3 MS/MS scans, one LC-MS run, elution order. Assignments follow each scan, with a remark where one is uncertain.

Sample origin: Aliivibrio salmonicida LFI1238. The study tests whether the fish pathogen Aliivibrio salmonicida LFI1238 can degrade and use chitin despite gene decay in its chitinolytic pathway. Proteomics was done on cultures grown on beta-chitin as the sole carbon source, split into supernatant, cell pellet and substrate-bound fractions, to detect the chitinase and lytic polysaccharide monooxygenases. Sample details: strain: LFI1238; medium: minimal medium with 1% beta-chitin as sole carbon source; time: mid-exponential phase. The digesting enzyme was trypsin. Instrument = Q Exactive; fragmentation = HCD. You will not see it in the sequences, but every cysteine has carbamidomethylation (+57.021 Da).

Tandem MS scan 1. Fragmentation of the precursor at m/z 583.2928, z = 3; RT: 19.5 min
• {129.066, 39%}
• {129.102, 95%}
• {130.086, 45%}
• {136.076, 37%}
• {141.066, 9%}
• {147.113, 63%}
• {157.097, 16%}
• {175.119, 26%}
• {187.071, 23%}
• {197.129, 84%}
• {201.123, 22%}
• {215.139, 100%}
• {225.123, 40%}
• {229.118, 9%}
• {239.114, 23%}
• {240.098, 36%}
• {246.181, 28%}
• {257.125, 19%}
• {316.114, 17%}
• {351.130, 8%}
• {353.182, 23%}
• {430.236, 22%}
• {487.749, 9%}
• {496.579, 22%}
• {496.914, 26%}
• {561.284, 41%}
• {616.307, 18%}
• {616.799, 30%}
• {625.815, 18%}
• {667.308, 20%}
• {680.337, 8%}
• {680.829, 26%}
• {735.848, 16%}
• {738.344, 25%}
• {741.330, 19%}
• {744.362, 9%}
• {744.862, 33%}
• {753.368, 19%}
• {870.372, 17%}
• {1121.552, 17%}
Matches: no peptide assigned

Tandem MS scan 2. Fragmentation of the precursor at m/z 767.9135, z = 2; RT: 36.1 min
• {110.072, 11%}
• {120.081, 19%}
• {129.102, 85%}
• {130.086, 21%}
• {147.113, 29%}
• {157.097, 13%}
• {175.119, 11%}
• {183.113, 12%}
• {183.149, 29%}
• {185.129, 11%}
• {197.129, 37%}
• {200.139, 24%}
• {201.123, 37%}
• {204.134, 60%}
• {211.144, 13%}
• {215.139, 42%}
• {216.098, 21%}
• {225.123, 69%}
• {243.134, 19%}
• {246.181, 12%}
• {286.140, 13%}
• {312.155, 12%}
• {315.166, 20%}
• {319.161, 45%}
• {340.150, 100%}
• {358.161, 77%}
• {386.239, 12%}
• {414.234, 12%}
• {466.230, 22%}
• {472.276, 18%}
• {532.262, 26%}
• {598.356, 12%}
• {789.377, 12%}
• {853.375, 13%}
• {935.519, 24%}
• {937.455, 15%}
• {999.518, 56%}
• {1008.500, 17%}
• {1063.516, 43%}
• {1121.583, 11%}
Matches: not identified

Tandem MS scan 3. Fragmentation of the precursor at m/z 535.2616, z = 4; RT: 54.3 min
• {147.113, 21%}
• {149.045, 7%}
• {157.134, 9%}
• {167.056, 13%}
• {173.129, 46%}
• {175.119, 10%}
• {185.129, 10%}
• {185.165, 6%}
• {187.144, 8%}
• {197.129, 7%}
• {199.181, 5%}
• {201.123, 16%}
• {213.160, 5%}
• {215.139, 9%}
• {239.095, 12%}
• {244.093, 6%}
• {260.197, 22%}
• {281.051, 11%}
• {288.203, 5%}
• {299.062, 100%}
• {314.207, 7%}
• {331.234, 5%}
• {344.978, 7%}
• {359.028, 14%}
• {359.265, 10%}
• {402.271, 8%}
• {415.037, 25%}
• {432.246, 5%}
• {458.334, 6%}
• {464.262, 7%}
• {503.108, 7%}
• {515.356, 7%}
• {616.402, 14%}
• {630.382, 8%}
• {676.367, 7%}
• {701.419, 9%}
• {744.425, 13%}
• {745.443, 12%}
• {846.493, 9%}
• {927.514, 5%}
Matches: no confident match